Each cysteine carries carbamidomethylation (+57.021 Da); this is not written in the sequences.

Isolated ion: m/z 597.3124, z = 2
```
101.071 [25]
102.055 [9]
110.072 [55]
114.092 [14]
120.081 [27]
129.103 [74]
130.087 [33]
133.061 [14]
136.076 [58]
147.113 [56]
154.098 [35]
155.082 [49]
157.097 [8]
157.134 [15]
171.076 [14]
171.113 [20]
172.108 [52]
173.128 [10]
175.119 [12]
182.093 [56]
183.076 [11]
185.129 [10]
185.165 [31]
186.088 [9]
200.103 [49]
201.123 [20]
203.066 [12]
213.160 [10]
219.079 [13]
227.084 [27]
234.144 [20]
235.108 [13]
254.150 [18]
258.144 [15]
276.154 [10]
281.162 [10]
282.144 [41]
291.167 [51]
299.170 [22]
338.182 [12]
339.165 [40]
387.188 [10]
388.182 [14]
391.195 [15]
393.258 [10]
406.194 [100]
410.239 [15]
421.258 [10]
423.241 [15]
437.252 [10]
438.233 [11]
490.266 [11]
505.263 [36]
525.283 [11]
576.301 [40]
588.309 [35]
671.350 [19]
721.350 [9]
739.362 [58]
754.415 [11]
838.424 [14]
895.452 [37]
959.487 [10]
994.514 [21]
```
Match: QAVGVYAVN[+0.9840]GSK
Match confidence: 0.99
Next best: n/a
Modifications: deamidation on N9
Formula: C52H84N14O18
Error: +1.2 ppm
Explained intensity: 67%
Order taken from the database: Q1-A2
What each peak is:
```
101.071 [25] (a1)
102.055 [9] (?)
110.072 [55] (?)
114.092 [14] (?)
120.081 [27] (?)
129.103 [74] (y1-H2O)
130.087 [33] (y1-NH3)
133.061 [14] (?)
136.076 [58] (imm Y)
147.113 [56] (y1)
154.098 [35] (?)
155.082 [49] (?)
157.097 [8] (int. VG)
157.134 [15] (?)
171.076 [14] (?)
171.113 [20] (int. AV)
172.108 [52] (a2)
173.128 [10] (?)
175.119 [12] (?)
182.093 [56] (b2-H2O)
183.076 [11] (b2-NH3)
185.129 [10] (?)
185.165 [31] (?)
186.088 [9] (?)
200.103 [49] (b2)
201.123 [20] (?)
203.066 [12] (?)
213.160 [10] (?)
219.079 [13] (?)
227.084 [27] (?)
234.144 [20] (y2)
235.108 [13] (int. YA)
254.150 [18] (?)
258.144 [15] (?)
276.154 [10] (?)
281.162 [10] (b3-H2O)
282.144 [41] (b3-NH3)
291.167 [51] (y3)
299.170 [22] (b3)
338.182 [12] (b4-H2O)
339.165 [40] (b4-NH3)
387.188 [10] (?)
388.182 [14] (y4-H2O)
391.195 [15] (int. GVYA)
393.258 [10] (?)
406.194 [100] (y4)
410.239 [15] (?)
421.258 [10] (?)
423.241 [15] (?)
437.252 [10] (b5-H2O)
438.233 [11] (b5-NH3)
490.266 [11] (?)
505.263 [36] (y5)
525.283 [11] (?)
576.301 [40] (y6)
588.309 [35] (precursor-H2O^2+)
671.350 [19] (b7-H2O)
721.350 [9] (y7-H2O)
739.362 [58] (y7)
754.415 [11] (?)
838.424 [14] (y8)
895.452 [37] (y9)
959.487 [10] (?)
994.514 [21] (y10)
```

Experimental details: Proteins were cut into peptides with trypsin. For these measurements the instrument was Q Exactive HF and fragmentation was done by HCD.